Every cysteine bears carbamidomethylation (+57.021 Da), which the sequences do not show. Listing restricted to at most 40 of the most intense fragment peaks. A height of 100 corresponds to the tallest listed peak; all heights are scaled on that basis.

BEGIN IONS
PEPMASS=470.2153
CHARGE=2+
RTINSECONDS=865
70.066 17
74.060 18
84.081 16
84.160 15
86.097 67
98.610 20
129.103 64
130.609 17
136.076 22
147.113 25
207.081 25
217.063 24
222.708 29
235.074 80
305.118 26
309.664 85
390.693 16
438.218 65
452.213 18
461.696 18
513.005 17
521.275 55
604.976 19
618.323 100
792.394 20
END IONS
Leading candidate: M(+15.99)SSPPNYK, 99%
PTMs: oxidation on M1; Chemical formula: C40H62N10O14S; Monoisotopic mass: 938.4168 Da; Mass error: -0.8 ppm; Backbone bonds with an ion: 5 of 7; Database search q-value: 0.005; Taxon: Psylliodes chrysocephalus; Neutral mass: 938.416 Da; Residues whose order the peaks leave open: P5-Y7
Marked peaks: 70.066 (imm P); 84.081 (imm K-NH3); 129.103 (y1-H2O); 136.076 (imm Y); 147.113 (y1); 207.081 (a2); 217.063 (b2-H2O); 235.074 (b2); 309.664 (y5++); 438.218 (parent-CH4SO++); 452.213 (b5-CH4SO); 461.696 (parent-NH3++); 521.275 (y4); 618.323 (y5); 792.394 (y7)

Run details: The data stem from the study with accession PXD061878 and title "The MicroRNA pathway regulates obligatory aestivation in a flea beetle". Species sampled: Psylliodes chrysocephalus. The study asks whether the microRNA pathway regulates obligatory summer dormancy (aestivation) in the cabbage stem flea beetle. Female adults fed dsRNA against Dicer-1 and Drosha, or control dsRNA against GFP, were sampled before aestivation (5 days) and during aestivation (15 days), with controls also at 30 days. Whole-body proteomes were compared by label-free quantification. The sample: material: whole body, adult females (pool of 4). Digestion was done with trypsin. Mass spectrometer: Q Exactive. Fragmentation method: HCD.